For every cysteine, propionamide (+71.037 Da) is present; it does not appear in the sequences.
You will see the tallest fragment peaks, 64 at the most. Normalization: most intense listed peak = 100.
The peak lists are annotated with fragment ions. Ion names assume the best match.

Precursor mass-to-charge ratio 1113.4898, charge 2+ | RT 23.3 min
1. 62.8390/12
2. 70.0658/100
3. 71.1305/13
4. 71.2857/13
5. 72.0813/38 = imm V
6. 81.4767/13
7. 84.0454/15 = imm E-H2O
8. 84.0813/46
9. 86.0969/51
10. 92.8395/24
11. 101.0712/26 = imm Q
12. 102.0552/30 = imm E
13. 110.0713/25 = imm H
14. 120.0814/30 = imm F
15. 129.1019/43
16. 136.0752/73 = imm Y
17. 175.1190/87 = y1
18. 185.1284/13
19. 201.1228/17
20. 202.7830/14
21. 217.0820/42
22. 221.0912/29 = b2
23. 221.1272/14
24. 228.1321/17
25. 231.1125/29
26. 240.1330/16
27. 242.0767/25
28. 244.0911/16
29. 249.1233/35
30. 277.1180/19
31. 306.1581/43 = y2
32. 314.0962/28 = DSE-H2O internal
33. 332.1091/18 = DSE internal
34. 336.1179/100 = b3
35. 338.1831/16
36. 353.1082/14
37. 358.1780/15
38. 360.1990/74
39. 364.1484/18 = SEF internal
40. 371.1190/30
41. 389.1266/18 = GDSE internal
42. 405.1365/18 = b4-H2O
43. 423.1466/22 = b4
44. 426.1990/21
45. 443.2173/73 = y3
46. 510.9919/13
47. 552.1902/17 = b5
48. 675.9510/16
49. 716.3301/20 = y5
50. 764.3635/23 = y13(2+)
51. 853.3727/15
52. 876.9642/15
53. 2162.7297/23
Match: YGDSEFTVQSTTGHCVHMR
Confidence: confident
Theoretical neutral mass: 2224.9630 Da
Intensity explained: 48%
Backbone bonds with an ion: 9 of 18
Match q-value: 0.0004
Measured neutral mass: 2224.965 Da

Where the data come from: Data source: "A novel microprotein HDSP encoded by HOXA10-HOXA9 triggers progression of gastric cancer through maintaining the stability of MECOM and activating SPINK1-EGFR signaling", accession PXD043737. Sampled organism(s): Homo sapiens. The enzyme used for digestion was trypsin. These are HCD spectra acquired on Q Exactive HF.